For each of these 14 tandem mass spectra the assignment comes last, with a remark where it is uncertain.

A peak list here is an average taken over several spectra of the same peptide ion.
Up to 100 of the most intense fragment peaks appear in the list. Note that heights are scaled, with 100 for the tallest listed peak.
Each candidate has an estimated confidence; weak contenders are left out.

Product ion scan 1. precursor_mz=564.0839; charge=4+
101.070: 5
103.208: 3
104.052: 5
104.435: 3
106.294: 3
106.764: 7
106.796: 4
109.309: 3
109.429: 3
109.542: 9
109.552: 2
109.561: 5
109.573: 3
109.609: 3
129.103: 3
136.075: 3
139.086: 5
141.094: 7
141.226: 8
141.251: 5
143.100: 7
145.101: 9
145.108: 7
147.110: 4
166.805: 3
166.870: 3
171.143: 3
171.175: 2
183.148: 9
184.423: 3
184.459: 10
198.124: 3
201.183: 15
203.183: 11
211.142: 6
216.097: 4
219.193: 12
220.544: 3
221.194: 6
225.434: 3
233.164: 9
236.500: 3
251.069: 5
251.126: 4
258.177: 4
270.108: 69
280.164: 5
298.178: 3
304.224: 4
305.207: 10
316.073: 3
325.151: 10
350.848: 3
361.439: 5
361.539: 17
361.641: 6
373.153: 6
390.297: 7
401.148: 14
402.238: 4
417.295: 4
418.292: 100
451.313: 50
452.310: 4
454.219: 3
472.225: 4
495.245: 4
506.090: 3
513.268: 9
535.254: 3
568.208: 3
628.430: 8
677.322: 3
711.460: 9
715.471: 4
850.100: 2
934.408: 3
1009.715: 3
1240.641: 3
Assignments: 101.07 immonium Q, 104.05 immonium M, 270.11 internal-PGD, 280.16 internal-PLS-H2O, 298.18 internal-PLS, 305.21 cleaved tag, 390.30 a1+, 401.15 internal-PGDM, 418.29 b1+, 451.31 y1+, 452.31 y1+ isotope, 513.27 internal-PLSSQ, 628.43 b3+, 711.46 y3+, 715.47 b4+
Call: (itraq8)-IPLSSQLPGDMVFIK(itraq8)
Estimated confidence: 90%
Elemental formula: C90[13C]14H173N23[15N]2O27S
Theoretical neutral mass: 2252.3064 Da

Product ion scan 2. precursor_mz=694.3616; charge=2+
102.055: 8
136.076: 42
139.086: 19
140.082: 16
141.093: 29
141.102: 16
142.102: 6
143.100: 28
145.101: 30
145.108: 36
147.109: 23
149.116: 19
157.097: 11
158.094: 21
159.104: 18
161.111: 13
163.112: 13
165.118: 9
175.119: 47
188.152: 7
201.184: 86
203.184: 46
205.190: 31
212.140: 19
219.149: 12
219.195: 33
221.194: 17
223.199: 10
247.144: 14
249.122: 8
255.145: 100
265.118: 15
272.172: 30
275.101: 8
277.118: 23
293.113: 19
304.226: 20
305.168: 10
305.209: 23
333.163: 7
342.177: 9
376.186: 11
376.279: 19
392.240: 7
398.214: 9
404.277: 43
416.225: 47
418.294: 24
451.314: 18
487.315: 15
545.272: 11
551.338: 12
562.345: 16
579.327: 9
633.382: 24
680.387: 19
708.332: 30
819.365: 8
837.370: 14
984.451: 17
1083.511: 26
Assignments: 102.06 immonium E, 136.08 immonium Y, 158.09 y1-NH3+, 175.12 y1+, 255.15 y2-NH3+, 272.17 y2+, 305.21 cleaved tag, 342.18 y3-NH3+, 376.28 a1+, 398.21 y4-H2O+, 404.28 b1+, 416.23 y4+, 545.27 y5+, 551.34 b2+, 680.39 b3+, 708.33 y6+, 819.37 y7-H2O+, 837.37 y7+, 984.45 y8+
Call: (itraq8)-VFEYEGSPR
Estimated confidence: 99%
Elemental formula: C56[13C]7H94N15[15N]O19
Theoretical neutral mass: 1386.7086 Da

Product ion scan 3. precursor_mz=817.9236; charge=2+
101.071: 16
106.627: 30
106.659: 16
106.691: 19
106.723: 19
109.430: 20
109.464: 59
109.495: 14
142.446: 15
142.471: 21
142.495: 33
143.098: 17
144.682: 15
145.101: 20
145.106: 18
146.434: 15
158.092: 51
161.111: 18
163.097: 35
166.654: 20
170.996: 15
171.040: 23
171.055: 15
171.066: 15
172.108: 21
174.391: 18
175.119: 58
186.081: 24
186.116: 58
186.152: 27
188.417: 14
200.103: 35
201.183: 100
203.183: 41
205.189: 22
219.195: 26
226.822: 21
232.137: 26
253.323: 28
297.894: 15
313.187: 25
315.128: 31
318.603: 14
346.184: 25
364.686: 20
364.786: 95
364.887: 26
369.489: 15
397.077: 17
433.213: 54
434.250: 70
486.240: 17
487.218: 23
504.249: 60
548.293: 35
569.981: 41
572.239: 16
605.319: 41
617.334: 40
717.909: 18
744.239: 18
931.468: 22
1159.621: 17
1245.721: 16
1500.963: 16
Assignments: 101.07 immonium Q, 158.09 y1-NH3+, 175.12 y1+, 232.14 y2+, 313.19 internal-AQI, 315.13 internal-DAQ, 346.18 y4+, 364.69 y8-NH3++, 433.21 y5+, 434.25 b1+, 486.24 y6-H2O+, 487.22 y6-NH3+, 504.25 y6+, 548.29 b2+, 605.32 b3+, 617.33 y7+, 931.47 y10+
Call: (itraq8)-ENGVDAQIASGGGR
Estimated confidence: 99%
Elemental formula: C59[13C]7H111N22[15N]O25
Theoretical neutral mass: 1633.8327 Da

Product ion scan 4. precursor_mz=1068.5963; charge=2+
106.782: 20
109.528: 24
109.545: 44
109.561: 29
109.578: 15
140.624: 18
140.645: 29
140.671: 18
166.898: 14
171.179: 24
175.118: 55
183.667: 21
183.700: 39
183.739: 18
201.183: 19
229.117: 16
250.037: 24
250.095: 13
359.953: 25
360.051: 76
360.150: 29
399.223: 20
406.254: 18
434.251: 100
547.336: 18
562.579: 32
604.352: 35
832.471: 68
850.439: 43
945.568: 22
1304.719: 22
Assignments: 175.12 y1+, 229.12 internal-ID, 399.22 internal-LGID, 406.25 a1+, 434.25 b1+, 547.34 b2+, 604.35 b3+, 832.47 b5+, 850.44 y8+, 945.57 b6+, 1304.72 y12+
Call: (itraq8)-ELGIDLVIEGTGVFVDR
Estimated confidence: 45%
Other possibilities: (itraq8)-ELGIDIVIEGTGVFVDR (45%)

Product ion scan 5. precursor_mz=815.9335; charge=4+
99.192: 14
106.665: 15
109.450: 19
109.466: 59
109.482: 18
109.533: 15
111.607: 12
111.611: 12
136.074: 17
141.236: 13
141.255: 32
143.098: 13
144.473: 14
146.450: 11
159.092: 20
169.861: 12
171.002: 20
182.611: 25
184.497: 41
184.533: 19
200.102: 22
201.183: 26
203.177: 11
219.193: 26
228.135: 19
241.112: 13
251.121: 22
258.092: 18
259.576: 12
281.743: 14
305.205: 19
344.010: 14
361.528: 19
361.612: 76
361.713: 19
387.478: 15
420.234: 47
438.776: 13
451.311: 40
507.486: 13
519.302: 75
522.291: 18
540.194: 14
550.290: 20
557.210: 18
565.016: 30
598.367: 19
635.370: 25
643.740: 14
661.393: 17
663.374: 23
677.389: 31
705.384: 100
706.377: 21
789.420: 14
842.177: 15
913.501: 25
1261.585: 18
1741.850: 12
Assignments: 136.07 immonium Y, 159.09 immonium W, 305.21 cleaved tag, 420.23 b1+, 451.31 y1+, 519.30 b2+, 557.21 internal-PSNEE, 677.39 a3+, 705.38 b3+, 706.38 b3+ isotope, 913.50 y5+, 1261.59 b8+
Call: (itraq8)-DVWPSNEEVAQVVQYSVLPSMFK(itraq8)
Estimated confidence: 90%
Elemental formula: C135[13C]14H230N34[15N]2O43S
Theoretical neutral mass: 3259.7049 Da

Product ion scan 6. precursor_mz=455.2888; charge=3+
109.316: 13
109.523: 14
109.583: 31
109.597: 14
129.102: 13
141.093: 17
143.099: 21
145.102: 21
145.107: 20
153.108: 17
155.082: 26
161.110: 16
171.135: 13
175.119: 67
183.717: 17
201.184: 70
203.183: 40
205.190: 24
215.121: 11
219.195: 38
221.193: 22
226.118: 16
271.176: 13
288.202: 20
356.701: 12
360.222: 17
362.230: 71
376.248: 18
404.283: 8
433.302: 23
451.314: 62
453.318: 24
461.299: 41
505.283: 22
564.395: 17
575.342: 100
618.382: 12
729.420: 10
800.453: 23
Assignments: 226.12 internal-PGA, 362.23 b1+, 433.30 a2+, 451.31 y1+, 461.30 b2+, 564.40 y2+, 575.34 b3+, 729.42 b5+, 800.45 b6+
Call: (itraq8)-GVNPGAIK(itraq8)
Estimated confidence: 99%
Elemental formula: C47[13C]14H106N16[15N]2O16
Theoretical neutral mass: 1362.8445 Da

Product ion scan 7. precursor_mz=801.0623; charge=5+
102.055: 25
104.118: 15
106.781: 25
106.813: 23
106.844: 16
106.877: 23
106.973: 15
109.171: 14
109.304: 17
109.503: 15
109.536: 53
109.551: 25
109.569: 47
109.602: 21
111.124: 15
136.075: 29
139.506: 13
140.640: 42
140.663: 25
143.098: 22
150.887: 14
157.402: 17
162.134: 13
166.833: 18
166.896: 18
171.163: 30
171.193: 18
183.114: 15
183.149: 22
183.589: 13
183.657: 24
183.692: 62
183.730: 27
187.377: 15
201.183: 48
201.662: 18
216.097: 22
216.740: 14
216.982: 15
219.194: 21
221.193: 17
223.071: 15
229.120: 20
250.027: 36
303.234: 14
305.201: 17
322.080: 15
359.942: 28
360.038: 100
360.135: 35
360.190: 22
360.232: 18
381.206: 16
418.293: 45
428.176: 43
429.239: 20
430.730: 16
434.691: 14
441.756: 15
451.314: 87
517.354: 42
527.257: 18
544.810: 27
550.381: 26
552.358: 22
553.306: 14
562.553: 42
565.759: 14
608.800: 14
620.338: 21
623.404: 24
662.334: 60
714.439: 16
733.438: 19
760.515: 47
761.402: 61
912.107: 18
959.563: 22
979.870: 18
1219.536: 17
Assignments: 102.06 immonium E, 136.08 immonium Y, 418.29 b1+, 451.31 y1+, 517.35 b2+, 550.38 y2+, 714.44 b4-H2O+, 760.52 y4+, 959.56 b6+
Call: (itraq8)-IVNTLNEAQVPSQDVVEVVVSPPYVFLPLVK(itraq8)
Estimated confidence: 60%

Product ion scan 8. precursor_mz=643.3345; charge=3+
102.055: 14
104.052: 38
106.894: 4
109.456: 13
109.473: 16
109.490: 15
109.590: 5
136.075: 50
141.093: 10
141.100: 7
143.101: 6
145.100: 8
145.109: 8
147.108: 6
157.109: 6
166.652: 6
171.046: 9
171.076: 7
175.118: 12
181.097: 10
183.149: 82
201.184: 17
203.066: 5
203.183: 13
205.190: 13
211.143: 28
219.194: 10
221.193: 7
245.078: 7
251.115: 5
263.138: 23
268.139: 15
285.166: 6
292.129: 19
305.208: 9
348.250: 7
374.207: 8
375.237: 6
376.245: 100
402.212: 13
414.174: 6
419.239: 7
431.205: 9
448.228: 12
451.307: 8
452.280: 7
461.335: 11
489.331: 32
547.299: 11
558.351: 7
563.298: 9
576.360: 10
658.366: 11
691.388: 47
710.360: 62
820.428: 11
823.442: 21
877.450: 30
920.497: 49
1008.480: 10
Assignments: 102.06 immonium E, 104.05 immonium M, 136.08 immonium Y, 183.15 internal-PI-CO, 203.07 internal-SD, 211.14 internal-PI, 245.08 internal-DE, 263.14 y2+, 285.17 internal-QR, 292.13 internal-YQ, 305.21 cleaved tag, 348.25 a1+, 374.21 internal-PIY, 376.25 b1+, 402.21 y3-NH3+, 419.24 y3+, 448.23 internal-YQR, 461.34 a2+, 489.33 b2+, 547.30 y4+, 558.35 b3-H2O+, 576.36 b3+, 658.37 internal-PIYQR, 691.39 b4+, 710.36 y5+, 820.43 b5+, 823.44 y6+, 877.45 b6+, 920.50 y7+, 1008.48 b7+
Call: (itraq8)-AISDEGMPIYQRPF
Estimated confidence: 99%
Elemental formula: C80[13C]7H134N21[15N]O25S
Theoretical neutral mass: 1926.9816 Da

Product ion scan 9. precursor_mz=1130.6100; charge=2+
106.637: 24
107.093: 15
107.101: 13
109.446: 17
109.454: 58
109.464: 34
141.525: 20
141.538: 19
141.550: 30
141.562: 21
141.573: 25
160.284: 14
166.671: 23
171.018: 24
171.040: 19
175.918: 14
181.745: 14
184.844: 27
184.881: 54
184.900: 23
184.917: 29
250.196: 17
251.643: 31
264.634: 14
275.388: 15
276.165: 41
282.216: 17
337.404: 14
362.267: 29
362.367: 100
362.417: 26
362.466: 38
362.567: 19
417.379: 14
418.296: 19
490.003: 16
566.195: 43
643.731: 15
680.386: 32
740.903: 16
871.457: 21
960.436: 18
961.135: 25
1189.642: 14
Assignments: 276.17 y2+, 418.30 b1+, 680.39 b3+, 871.46 y8+
Call: (itraq8)-IFN(deam)VLGEPVDNLGPVDTR
Estimated confidence: 60%

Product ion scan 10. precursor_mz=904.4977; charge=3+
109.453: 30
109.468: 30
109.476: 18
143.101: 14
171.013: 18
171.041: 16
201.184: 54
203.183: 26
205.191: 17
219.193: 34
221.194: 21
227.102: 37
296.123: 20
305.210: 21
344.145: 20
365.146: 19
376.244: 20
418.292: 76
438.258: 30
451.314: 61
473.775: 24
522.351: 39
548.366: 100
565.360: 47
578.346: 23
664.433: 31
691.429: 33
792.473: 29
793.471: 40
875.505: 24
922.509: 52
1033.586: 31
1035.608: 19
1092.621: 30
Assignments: 227.10 internal-PE, 305.21 cleaved tag, 418.29 b1+, 451.31 y1+, 548.37 y2+, 565.36 b2+, 664.43 b3+, 793.47 b4+, 922.51 b5+, 1092.62 b7+
Call: (itraq8)-IFVEELGAPESSLLN(deam)C(cam)VPK(itraq8)
Estimated confidence: 99%
Elemental formula: C108[13C]14H199N27[15N]2O37S
Theoretical neutral mass: 2710.4713 Da

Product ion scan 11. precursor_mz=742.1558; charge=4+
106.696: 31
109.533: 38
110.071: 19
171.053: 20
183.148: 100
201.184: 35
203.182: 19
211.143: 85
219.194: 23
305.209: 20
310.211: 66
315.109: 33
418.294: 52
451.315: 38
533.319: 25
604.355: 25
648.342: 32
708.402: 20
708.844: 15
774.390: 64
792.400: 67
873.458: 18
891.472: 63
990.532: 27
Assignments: 183.15 internal-PI-CO, 211.14 internal-PI, 305.21 cleaved tag, 310.21 internal-VPI, 418.29 b1+, 451.32 y1+, 533.32 b2+, 648.34 b3+, 774.39 b5-H2O+, 792.40 b5+, 873.46 b6-H2O+, 891.47 b6+, 990.53 b7+
Call: (itraq8)-LDDGSVVNMSVPIVLAIDDEQK(itraq8)
Estimated confidence: 90%
Elemental formula: C115[13C]14H217N31[15N]2O43S
Theoretical neutral mass: 2964.5939 Da

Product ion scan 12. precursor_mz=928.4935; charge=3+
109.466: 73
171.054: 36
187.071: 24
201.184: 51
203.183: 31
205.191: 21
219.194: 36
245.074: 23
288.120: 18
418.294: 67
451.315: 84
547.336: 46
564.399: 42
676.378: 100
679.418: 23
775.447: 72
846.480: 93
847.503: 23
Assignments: 187.07 internal-GE, 245.07 internal-ED, 288.12 internal-TGE, 418.29 b1+, 451.32 y1+, 547.34 b2+, 564.40 y2+, 676.38 b3+, 679.42 y3+, 775.45 b4+, 846.48 b5+
Call: (itraq8)-LEEVAVTTGEEDEDAVLDLK(itraq8)
Estimated confidence: 90%
Elemental formula: C106[13C]14H199N27[15N]2O45
Theoretical neutral mass: 2782.4585 Da

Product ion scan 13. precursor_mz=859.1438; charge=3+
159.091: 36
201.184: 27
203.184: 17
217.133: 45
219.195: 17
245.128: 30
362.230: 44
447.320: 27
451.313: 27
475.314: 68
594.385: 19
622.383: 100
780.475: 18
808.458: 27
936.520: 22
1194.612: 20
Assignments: 159.09 immonium W, 217.13 internal-PF-CO, 245.13 internal-PF, 362.23 b1+, 447.32 a2+, 451.31 y1+, 475.31 b2+, 594.39 a3+, 622.38 b3+, 780.48 a4+, 808.46 b4+, 936.52 b5+, 1194.61 b7+
Call: (itraq8)-GIFWQEEIIPFFQNAK(itraq8)
Estimated confidence: 90%
Elemental formula: C110[13C]14H183N27[15N]2O30
Theoretical neutral mass: 2574.4096 Da

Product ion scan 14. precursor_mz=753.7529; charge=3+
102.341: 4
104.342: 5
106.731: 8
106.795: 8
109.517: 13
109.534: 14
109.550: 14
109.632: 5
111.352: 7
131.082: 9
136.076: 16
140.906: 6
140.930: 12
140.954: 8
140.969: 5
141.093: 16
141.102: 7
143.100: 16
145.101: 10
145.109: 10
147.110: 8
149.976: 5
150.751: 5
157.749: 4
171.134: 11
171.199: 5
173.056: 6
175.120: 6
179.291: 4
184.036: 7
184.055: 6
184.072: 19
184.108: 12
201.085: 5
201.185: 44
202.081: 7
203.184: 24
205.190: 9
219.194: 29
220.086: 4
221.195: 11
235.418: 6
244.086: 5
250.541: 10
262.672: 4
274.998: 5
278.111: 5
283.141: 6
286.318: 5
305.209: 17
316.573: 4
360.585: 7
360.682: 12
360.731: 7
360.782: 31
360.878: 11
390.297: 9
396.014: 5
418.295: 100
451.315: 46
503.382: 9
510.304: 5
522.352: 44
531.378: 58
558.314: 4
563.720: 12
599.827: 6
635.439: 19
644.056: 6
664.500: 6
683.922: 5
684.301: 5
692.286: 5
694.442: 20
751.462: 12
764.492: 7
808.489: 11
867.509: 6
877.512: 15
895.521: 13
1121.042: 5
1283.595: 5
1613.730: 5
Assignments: 136.08 immonium Y, 184.07 internal-GGS-H2O, 202.08 internal-GGS, 278.11 internal-YGG, 305.21 cleaved tag, 390.30 a1+, 418.30 b1+, 451.32 y1+, 503.38 a2+, 522.35 y2+, 531.38 b2+, 635.44 y3+, 694.44 b3+, 751.46 b4+, 764.49 y4+, 808.49 b5+, 867.51 a6+, 877.51 b6-H2O+, 895.52 b6+
Call: (itraq8)-IIYGGSVN(deam)GGNSAELAK(itraq8)
Estimated confidence: 85%
Other possibilities: (itraq8)-IIYGGSVNGGN(deam)SAELAK(itraq8) (15%)
Elemental formula: C85[13C]14H163N25[15N]2O32
Theoretical neutral mass: 2258.2368 Da

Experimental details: Species: Arabidopsis thaliana. The data were collected using HCD fragmentation.